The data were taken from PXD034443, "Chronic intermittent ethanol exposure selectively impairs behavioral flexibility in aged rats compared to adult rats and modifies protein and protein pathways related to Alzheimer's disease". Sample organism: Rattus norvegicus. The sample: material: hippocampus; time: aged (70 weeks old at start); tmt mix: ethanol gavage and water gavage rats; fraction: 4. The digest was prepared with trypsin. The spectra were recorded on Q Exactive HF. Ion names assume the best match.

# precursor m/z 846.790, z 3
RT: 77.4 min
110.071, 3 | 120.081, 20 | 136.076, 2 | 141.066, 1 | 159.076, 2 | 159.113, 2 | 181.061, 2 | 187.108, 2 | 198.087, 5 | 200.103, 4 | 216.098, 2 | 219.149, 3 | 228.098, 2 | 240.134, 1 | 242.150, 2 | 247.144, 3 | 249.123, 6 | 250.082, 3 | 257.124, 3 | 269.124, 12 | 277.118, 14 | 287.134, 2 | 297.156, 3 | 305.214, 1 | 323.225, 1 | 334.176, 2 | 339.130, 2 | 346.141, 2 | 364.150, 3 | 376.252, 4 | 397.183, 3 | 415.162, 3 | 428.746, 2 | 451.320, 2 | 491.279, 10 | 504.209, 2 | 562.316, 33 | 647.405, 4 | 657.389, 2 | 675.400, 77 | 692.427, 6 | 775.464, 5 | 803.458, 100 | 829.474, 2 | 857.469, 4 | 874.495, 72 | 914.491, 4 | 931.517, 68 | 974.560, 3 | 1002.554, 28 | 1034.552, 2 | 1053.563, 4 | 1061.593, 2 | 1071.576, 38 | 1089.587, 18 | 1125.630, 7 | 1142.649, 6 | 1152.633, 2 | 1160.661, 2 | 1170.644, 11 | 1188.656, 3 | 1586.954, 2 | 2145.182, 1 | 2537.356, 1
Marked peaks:
451.320: y1 +K[+304.2071]
562.316: y7++
1034.552: b6
110.071: imm. H
305.214: cleaved tag
Possible sequences:
#1 [+304.2071]-LLEMENIMHTQNSEIK[+304.2071]: 60%
#2 anything else: 40%